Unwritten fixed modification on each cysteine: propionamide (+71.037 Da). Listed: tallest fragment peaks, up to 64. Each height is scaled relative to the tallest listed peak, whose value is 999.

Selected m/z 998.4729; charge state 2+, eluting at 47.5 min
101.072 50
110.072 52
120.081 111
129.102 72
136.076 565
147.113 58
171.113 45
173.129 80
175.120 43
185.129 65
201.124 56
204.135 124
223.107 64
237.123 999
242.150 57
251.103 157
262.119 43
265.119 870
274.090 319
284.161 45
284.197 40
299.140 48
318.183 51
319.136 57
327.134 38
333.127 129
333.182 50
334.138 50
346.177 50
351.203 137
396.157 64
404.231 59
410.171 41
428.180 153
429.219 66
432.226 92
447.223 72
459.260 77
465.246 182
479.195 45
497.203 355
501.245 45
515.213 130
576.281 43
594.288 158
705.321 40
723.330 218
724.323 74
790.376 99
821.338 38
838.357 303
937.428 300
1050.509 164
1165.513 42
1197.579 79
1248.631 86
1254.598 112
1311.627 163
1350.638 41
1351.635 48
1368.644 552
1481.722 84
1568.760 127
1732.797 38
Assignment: TYYSIGGGFIVDEENFGK [medium, 65%]; else TYYSLGGGFIVDEENFGK [very low, 30%]
Mass alone cannot separate the I and L versions.
Peak identities, assuming the first:
101.072 50 ?
110.072 52 ?
120.081 111 imm(F)
129.102 72 y_1-H2O
136.076 565 imm(Y)
147.113 58 y_1
171.113 45 internal IG
173.129 80 internal SI-CO
175.120 43 ?
185.129 65 ?
201.124 56 internal SI
204.135 124 y_2
223.107 64 internal YS-CO
237.123 999 a_2
242.150 57 ?
251.103 157 internal YS
262.119 43 internal NF
265.119 870 b_2
274.090 319 ?
284.161 45 ?
284.197 40 ?
299.140 48 internal YY-CO
318.183 51 internal GFI
319.136 57 ?
327.134 38 internal YY
333.127 129 ?
333.182 50 ?
334.138 50 ?
346.177 50 ?
351.203 137 y_3
396.157 64 ?
404.231 59 ?
410.171 41 b_3-H2O
428.180 153 b_3
429.219 66 ?
432.226 92 ?
447.223 72 ?
459.260 77 ?
465.246 182 y_4
479.195 45 ?
497.203 355 b_4-H2O
501.245 45 ?
515.213 130 b_4
576.281 43 y_5-H2O
594.288 158 y_5
705.321 40 y_6-H2O
723.330 218 y_6
724.323 74 b_7-H2O
790.376 99 ?
821.338 38 y_7-NH3
838.357 303 y_7
937.428 300 y_8
1050.509 164 y_9
1165.513 42 ?
1197.579 79 y_10
1248.631 86 ?
1254.598 112 y_11
1311.627 163 y_12
1350.638 41 y_13-H2O
1351.635 48 y_13-H2O isotope
1368.644 552 y_13
1481.722 84 y_14
1568.760 127 y_15
1732.797 38 ?

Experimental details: The sample was digested using trypsin. Acquisition instrument: Q Exactive.